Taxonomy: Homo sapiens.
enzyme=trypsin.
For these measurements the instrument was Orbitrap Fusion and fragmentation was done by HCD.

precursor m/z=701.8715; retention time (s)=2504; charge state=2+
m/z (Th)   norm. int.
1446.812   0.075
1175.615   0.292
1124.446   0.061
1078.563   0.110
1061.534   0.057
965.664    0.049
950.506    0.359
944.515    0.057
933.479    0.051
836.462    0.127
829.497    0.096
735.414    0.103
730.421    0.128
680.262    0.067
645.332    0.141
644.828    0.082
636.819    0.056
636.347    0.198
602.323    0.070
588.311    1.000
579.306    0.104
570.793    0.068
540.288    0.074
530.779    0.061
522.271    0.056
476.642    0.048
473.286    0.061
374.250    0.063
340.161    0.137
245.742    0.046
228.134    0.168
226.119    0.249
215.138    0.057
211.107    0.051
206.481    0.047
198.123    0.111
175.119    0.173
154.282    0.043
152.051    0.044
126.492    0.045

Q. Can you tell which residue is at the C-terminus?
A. R (arginine).

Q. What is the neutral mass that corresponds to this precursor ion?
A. From (m/z − 1.00728) × 2 we get 1401.728 Da.

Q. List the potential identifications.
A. LNPQNTVFDAKR (very high)

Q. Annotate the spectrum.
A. 175.119 y(1); 198.123 int. PQ-CO; 211.107 b(2)-NH3; 226.119 int. PQ; 228.134 b(2); 340.161 int. NPQ; 374.250 y(3); 530.779 y(9)-H2O++; 579.306 y(10)-H2O++; 588.311 y(10)++; 636.347 y(5); 636.819 y(11)-NH3++; 645.332 y(11)++; 735.414 y(6); 836.462 y(7); 933.479 y(8)-NH3; 950.506 y(8); 1061.534 y(9)-NH3; 1078.563 y(9); 1175.615 y(10)

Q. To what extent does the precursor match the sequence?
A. m/z calculated: 701.8755. Resulting error: -5.7 ppm.

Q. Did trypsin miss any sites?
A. 1 altogether: after K11.

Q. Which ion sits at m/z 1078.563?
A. The peak at m/z 1078.563 belongs to y(9), i.e. the last 9 residues (QNTVFDAKR), charge 1+.

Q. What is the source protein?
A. Heat shock 70 kDa protein 1A (HSPA1A, P0DMV8), residues 61 to 72.